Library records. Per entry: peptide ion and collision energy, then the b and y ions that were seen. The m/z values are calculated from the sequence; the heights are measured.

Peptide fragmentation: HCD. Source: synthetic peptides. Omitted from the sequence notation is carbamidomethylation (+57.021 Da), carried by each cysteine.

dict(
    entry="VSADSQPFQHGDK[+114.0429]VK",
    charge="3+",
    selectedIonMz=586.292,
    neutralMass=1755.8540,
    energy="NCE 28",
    moz=[147.113, 187.108, 246.181, 258.145, 399.217, 488.319, 536.780, 585.307, 588.262, 603.346, 649.336, 660.367, 692.852, 750.365, 756.347, 785.884, 797.426, 829.400, 925.485, 1072.553, 1169.606],
    ab=[4, 25, 2, 1, 1, 3, 3, 51, 2, 1, 2, 8, 27, 39, 2, 90, 12, 100, 3, 2, 23],
    ion=["y1", "b2", "y2", "b3", "y6²⁺", "y3", "y8²⁺", "y9²⁺", "b6", "y4", "y10²⁺", "y5", "y11²⁺", "y12²⁺", "b13²⁺", "y13²⁺", "y6", "y14²⁺", "y7", "y8", "y9"]
)

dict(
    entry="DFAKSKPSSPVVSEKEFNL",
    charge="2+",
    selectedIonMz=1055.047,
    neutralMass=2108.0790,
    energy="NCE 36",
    moz=[246.145, 263.103, 334.140, 393.213, 462.235, 522.256, 523.269, 549.267, 572.803, 581.311, 622.338, 650.351, 665.854, 677.362, 716.870, 730.375, 774.414, 779.393, 780.917, 794.422, 824.433, 858.944, 861.446, 866.425, 888.481, 923.999, 932.478, 948.479, 965.494, 989.499, 997.533, 1144.600, 1161.615, 1243.668, 1248.647, 1330.700, 1432.732, 1459.743],
    ab=[12, 100, 48, 4, 26, 3, 1, 65, 5, 2, 4, 33, 2, 38, 4, 6, 3, 11, 3, 6, 4, 25, 5, 28, 3, 7, 14, 17, 8, 10, 5, 14, 9, 15, 4, 3, 16, 3],
    ion=["y2", "b2", "b3", "y3", "b4", "y4", "b10²⁺", "b5", "b11²⁺", "y10²⁺", "b12²⁺", "y5", "b13²⁺", "b6", "y13²⁺", "b14²⁺", "b7", "y6", "y14²⁺", "b15²⁺", "y15²⁺", "b16²⁺", "b8", "y7", "y16²⁺", "y17²⁺", "b17²⁺", "b9", "y8", "b18²⁺", "y18²⁺", "b11", "y10", "b12", "y11", "b13", "y13", "b14"]
)

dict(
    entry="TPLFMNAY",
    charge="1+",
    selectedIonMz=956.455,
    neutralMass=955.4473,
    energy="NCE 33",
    moz=[199.108, 312.192, 459.260, 498.202, 590.301, 704.344, 758.354, 775.381],
    ab=[29, 100, 77, 6, 14, 17, 8, 20],
    ion=["b2", "b3", "b4", "y4", "b5", "b6", "y6", "b7"]
)

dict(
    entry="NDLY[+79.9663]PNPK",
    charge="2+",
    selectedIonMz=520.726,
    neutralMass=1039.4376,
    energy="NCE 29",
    moz=[147.113, 230.077, 244.166, 343.161, 349.649, 358.208, 406.191, 455.261, 463.705, 586.191, 698.291, 797.287, 811.375, 926.402],
    ab=[16, 27, 28, 16, 1, 5, 21, 100, 12, 7, 59, 9, 40, 10],
    ion=["y1", "b2", "y2", "b3", "y5²⁺", "y3", "y6²⁺", "y4", "y7²⁺", "b4", "y5", "b6", "y6", "y7"]
)

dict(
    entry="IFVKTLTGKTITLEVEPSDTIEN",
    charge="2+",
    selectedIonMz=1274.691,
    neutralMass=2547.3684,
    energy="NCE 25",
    moz=[261.160, 262.103, 360.228, 375.187, 476.235, 488.323, 589.371, 702.455, 773.466, 775.347, 803.503, 823.000, 860.524, 887.522, 904.389, 936.048, 979.564, 988.619, 1003.458, 1037.078, 1087.601, 1089.667, 1095.081, 1132.500, 1144.143, 1144.615, 1202.751, 1208.665, 1218.149, 1245.584, 1303.798, 1346.632, 1416.882, 1545.925, 1560.764, 1644.994, 1745.880, 1774.036],
    ab=[5, 4, 4, 1, 3, 3, 4, 6, 2, 100, 11, 3, 3, 6, 31, 3, 2, 10, 9, 19, 21, 6, 5, 15, 28, 19, 22, 47, 2, 4, 10, 9, 23, 13, 2, 20, 2, 36],
    ion=["b2", "y2", "b3", "y3", "y4", "b4", "b5", "b6", "b14²⁺", "y7", "b7", "b15²⁺", "b8", "b16²⁺", "y8", "b17²⁺", "b18²⁺", "b9", "y9", "b19²⁺", "b20²⁺", "b10", "y20²⁺", "y10", "b21²⁺", "y21²⁺", "b11", "b22²⁺", "y22²⁺", "y11", "b12", "y12", "b13", "b14", "y14", "b15", "y16", "b16"]
)